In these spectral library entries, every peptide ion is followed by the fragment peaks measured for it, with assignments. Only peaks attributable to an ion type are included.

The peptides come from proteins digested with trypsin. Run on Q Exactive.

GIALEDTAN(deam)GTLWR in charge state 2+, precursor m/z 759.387
102.06	106	imm. E
143.12	690	a2+
157.13	348	int. IA-CO
171.11	908	b2+
175.12	512	y1+
185.13	269	int. IA
197.13	166	int. TL-H2O
215.14	177	int. TL
242.15	808	b3+
243.13	125	int. LE
632.35	999	y5+
747.38	533	y6+
818.42	262	y7+
919.47	388	y8+
1034.50	319	y9+
1163.54	313	y10+
Confidence: 0.99

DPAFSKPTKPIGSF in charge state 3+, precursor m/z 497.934
120.08	999	imm. F
141.10	127	int. PA-CO
145.06	30	int. GS
166.09	449	y1+
169.10	151	int. PA
171.11	49	int. IG
183.15	220	int. PI-CO
185.09	401	a2+
191.12	130	int. AF-CO
195.08	42	b2-H2O+
198.12	55	int. SK-H2O
199.11	45	int. PT
211.14	75	int. PI
213.09	214	b2+
216.13	233	int. SK
219.11	62	int. AF
230.15	30	int. TK
235.11	39	y2-H2O+
253.12	86	y2+
266.11	54	b3-H2O+
268.17	47	int. PIG
284.12	164	b3+
316.17	38	int. PAF
327.20	156	int. KPT
355.20	82	int. PIGS
403.20	34	int. PAFS
477.75	31	b9-H2O++
520.28	256	y5+
537.34	37	int. PTKPI
648.37	47	y6+
828.46	41	y8-H2O+
846.47	279	y8+
Confidence: 0.99

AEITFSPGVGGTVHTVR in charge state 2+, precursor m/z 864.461
110.07	57	imm. H
120.08	113	imm. F
155.08	50	int. PG
173.09	94	a2+
175.12	78	y1+
197.13	67	int. IT-H2O
201.09	253	b2+
215.14	91	int. IT
221.13	53	int. TF-CO
249.12	46	int. TF
274.19	26	y2+
314.17	30	b3+
375.24	39	y3+
397.21	118	b4-H2O+
415.22	45	b4+
495.26	30	y4-NH3+
512.29	60	y4+
544.27	30	b5-H2O+
769.43	22	y7+
826.46	288	y8+
925.52	36	y9+
982.54	82	y10+
1062.57	58	y11-NH3+
1079.60	999	y11+
1166.63	349	y12+
Confidence: 0.99